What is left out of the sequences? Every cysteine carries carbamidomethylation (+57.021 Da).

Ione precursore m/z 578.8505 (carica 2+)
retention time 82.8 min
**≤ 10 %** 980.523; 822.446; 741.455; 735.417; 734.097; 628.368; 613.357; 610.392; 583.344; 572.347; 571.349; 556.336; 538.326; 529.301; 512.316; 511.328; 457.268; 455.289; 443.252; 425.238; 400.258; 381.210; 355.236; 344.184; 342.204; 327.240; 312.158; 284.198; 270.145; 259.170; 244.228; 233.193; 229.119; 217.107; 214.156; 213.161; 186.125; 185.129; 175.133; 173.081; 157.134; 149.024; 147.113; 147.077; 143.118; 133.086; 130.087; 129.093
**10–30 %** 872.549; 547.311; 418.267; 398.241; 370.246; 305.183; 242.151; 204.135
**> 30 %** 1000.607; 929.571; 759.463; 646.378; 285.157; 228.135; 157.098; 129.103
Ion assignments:
- y1 +K, 147.113
- y2 +G, 204.135
- y3 +T, 305.183
- y4 +L, 418.267
- y5 +E, 547.311
- y6 +V, 646.378
- y7 +L, 759.463
- y8 +I, 872.549
- y9 +G, 929.571
- y10 +A, 1000.607
- b1 +[+43.0058]-L, 157.098
- b2 +A, 228.135
- b3 +G, 285.157
- b4 +I, 398.241
- b5 +L, 511.328
- b6 +V, 610.392
- y1-NH3, 130.087
- y2-H2O, 186.125
- y4-H2O, 400.258
- y5-H2O, 529.301
- y6-H2O, 628.368
- y7-H2O, 741.455
- a1, 129.103
- a4, 370.246
- internal-LV, 213.161
- internal-VE, 229.119
- internal-AGI, 242.151
- internal-GIL, 284.198
- internal-LVE, 342.204
- internal-ELT, 344.184
- internal-AGIL, 355.236
- internal-VELT, 443.252
- internal-ILVE, 455.289
Assignment: [+43.0058]-LAGILVELTGK
Assignment confidence: 0.90
PTMs: carbamylation on the N-terminus
Calculated monoisotopic mass: 1155.6863 Da
Mass error: +0.1 ppm
Bond coverage: 10 of 10
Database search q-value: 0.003
Protein match: Bifunctional ligase/repressor BirA (birA, P06709)
Residues: 184-194
Protein's organism: Escherichia coli
Precursor neutral mass: 1155.686 Da

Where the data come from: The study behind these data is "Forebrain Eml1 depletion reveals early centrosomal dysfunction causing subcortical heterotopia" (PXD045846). The sample was prepared from Mus musculus. The sample: strain: Neuro2A; material: cells; genotype: BioID-EML1 wild type; treatment: biotin; dose: 0.05 mM; extract: streptavidin pull-down of biotinylated proteins. The proteins were cleaved with trypsin. Measured on Q Exactive (HCD).